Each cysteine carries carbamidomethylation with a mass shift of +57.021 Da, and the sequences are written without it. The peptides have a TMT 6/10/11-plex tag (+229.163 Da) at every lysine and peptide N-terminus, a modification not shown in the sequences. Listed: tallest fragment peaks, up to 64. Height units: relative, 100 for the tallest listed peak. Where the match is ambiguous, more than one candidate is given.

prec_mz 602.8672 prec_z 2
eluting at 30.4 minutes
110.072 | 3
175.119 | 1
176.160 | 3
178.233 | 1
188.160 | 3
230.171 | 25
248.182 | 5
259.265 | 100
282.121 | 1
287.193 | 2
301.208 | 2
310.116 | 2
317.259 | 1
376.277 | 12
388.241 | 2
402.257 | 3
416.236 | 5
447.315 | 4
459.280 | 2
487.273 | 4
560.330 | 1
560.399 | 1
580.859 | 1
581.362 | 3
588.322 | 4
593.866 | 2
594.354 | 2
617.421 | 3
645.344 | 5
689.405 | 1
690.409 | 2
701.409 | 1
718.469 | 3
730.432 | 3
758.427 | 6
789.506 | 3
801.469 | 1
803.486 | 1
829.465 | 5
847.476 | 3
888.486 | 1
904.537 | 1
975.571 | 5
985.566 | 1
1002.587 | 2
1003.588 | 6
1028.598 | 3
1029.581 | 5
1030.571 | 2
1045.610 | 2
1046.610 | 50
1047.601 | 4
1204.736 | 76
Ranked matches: {"GEATGLAK": "99%"}
Calculated monoisotopic mass: 1203.7229 Da; Explained intensity: 43%; Protein match: Phosphate-binding protein PstS (pstS, P46338); Residues: 255-262; Taxon: Bacillus subtilis; Measured neutral mass: 1203.720 Da
Fragment matches: 230.171 = tag ion, 287.193 = b1, 376.277 = y1, 388.241 = a2, 416.236 = b2, 447.315 = y2, 459.280 = a3, 487.273 = b3, 560.330 = a4, 560.399 = y3, 588.322 = b4, 593.866 = p-H2O^2+, 594.354 = p-NH3^2+, 617.421 = y4, 645.344 = b5, 718.469 = y5, 730.432 = a6, 758.427 = b6, 789.506 = y6, 801.469 = a7, 829.465 = b7, 1204.736 = p

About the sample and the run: Organism(s): Bacillus subtilis PY79. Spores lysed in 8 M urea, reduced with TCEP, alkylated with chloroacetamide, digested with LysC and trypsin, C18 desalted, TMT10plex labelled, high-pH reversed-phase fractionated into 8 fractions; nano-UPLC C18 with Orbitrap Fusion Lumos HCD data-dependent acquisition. For digestion, trypsin was used.